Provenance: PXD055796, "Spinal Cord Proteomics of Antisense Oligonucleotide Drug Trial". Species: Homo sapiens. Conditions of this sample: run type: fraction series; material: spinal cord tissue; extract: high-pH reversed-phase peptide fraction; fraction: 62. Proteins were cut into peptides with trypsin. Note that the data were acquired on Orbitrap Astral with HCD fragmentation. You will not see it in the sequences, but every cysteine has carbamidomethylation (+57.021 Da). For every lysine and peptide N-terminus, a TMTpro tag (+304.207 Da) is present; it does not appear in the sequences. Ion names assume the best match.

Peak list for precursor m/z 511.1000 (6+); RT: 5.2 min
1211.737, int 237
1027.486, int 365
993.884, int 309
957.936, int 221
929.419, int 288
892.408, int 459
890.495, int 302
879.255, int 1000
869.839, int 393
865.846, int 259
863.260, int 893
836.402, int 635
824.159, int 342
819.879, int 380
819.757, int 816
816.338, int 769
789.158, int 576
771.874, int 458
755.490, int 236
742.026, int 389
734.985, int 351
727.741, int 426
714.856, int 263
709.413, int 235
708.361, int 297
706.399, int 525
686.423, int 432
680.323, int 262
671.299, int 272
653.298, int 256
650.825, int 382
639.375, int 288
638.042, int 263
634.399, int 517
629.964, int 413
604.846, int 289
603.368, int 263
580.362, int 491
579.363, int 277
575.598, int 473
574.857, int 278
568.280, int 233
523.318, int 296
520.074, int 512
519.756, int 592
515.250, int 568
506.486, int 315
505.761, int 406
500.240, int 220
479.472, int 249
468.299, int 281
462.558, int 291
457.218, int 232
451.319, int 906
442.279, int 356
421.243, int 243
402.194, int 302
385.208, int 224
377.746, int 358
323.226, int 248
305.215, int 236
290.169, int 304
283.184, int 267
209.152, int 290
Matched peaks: 451.319 is y1, 836.402 is b11(2+), 519.756 is b6(2+), 580.362 is y2, 771.874 is b10(2+), 650.825 is b8(2+), 1027.486 is b15-17(2+), 442.279 is b1, 714.856 is b9(2+), 305.215 is cleaved tag, 957.936 is b13(2+)
Interpretation: HIDCAHVYQNENEVGVAIQEK (good, 90%)
Mods: only the fixed ones
Formula: C120[13C]14H211N33[15N]4O42S
Intensity explained: 20%
Backbone bonds with an ion: 9 of 20
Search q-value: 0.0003
Protein match: Aldo-keto reductase family 1 member B1 (AKR1B1, P15121)
Protein positions: 42-62
Species: Homo sapiens
Measured neutral mass: 3060.556 Da